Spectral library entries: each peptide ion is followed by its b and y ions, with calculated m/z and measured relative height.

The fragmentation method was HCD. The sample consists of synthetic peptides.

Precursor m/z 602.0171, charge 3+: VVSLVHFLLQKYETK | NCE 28
```
147.113[0.01] "y1";
199.144[0.18] "b2";
248.160[0.07] "y2";
286.176[0.02] "b3";
540.266[0.02] "y4";
585.332[0.02] "y9^2";
653.861[0.11] "y10^2";
668.361[0.02] "y5";
703.396[0.08] "y11^2";
759.938[0.06] "y12^2";
778.945[0.02] "b13^2";
796.420[0.02] "y6";
803.454[1.00] "y13^2";
852.988[0.15] "y14^2";
909.504[0.02] "y7";
1022.588[0.02] "y8";
1169.656[0.02] "y9"
```

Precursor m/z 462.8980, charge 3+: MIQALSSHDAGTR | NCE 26
```
175.119[0.02] "y1";
245.132[0.29] "b2";
328.659[0.08] "y6^2";
333.188[0.03] "y3";
372.175[0.10] "y7^2";
373.190[0.10] "b3";
404.225[0.14] "y4";
415.691[0.30] "y8^2";
444.228[0.03] "b4";
472.233[0.32] "y9^2";
507.752[0.73] "y10^2";
519.252[0.14] "y5";
571.781[1.00] "y11^2";
628.323[0.40] "y12^2";
656.311[0.11] "y6";
743.343[0.11] "y7";
830.375[0.29] "y8";
943.459[0.13] "y9";
1014.496[0.06] "y10"
```

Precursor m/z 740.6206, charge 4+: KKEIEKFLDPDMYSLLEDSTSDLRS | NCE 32
```
106.050[0.20] "y1";
129.102[0.88] "b2^2";
257.197[0.08] "b2";
262.151[0.12] "y2";
375.235[0.81] "y3";
448.578[0.08] "b11^3";
490.262[0.33] "y4";
566.324[0.22] "b9^2";
575.624[0.11] "b14^3";
577.294[0.69] "y5";
628.366[0.11] "b5";
672.364[0.22] "b11^2";
678.342[0.62] "y6";
732.370[0.17] "b18^3";
737.884[0.67] "b12^2";
765.374[0.59] "y7";
819.416[0.30] "b13^2";
862.416[0.22] "b22^3";
862.932[0.86] "b14^2";
880.401[0.81] "y8";
919.474[1.00] "b15^2";
976.016[0.28] "b16^2";
1009.443[0.75] "y9";
1122.527[0.12] "y10";
1131.641[0.14] "b9"
```

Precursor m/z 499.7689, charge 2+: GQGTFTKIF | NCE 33
```
166.086[1.00] "y1";
186.087[0.98] "b2";
243.109[0.19] "b3";
279.170[0.21] "y2";
328.194[0.04] "y5^2";
344.156[0.07] "b4";
407.265[0.32] "y3";
508.313[0.33] "y4";
592.273[0.05] "b6";
655.381[0.17] "y5";
720.367[0.18] "b7";
756.429[0.04] "y6";
813.451[0.35] "y7";
833.452[0.19] "b8"
```

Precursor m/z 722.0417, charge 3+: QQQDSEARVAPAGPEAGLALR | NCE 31
```
175.119[0.44] "y1";
257.124[0.18] "b2";
288.203[0.04] "y2";
359.240[0.07] "y3";
413.743[0.28] "y8^2";
442.253[0.06] "y9^2";
472.324[0.04] "y4";
526.298[0.33] "y11^2";
529.346[0.40] "y5";
557.268[0.03] "b10^2";
600.383[0.41] "y6";
724.920[0.44] "y15^2";
789.442[0.18] "y16^2";
826.478[0.36] "y8";
832.958[0.60] "y17^2";
883.500[0.48] "y9";
890.471[0.64] "y18^2";
954.500[1.00] "y19^2";
1051.589[0.64] "y11";
1113.528[0.07] "b10";
1122.627[0.12] "y12"
```

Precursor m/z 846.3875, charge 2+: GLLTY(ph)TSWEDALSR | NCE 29
```
171.113[0.22] "b2";
175.119[0.11] "y1";
262.151[0.27] "y2";
284.197[0.26] "b3";
375.235[0.16] "y3";
385.245[0.18] "b4";
446.272[0.29] "y4";
561.299[0.29] "y5";
628.274[0.03] "b5";
690.342[0.48] "y6";
704.793[0.33] "y11^2";
729.322[0.02] "b6";
761.335[0.35] "y12^2";
876.421[0.46] "y7";
963.453[0.67] "y8";
1064.501[1.00] "y9";
1307.530[0.61] "y10";
1408.578[0.57] "y11";
1521.662[0.09] "y12"
```

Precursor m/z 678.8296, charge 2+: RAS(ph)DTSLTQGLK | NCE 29
```
147.113[1.00] "y1";
228.146[0.44] "b2";
260.197[0.31] "y2";
317.218[0.69] "y3";
445.277[0.26] "y4";
510.171[0.33] "b4";
546.325[0.33] "y5";
549.235[0.40] "b10^2";
659.409[0.12] "y6";
746.441[0.12] "y7";
811.335[0.19] "b7";
847.488[0.70] "y8";
912.382[0.13] "b8";
962.515[0.52] "y9";
1040.441[0.13] "b9";
1097.462[0.48] "b10";
1129.514[0.14] "y10";
1210.546[0.32] "b11"
```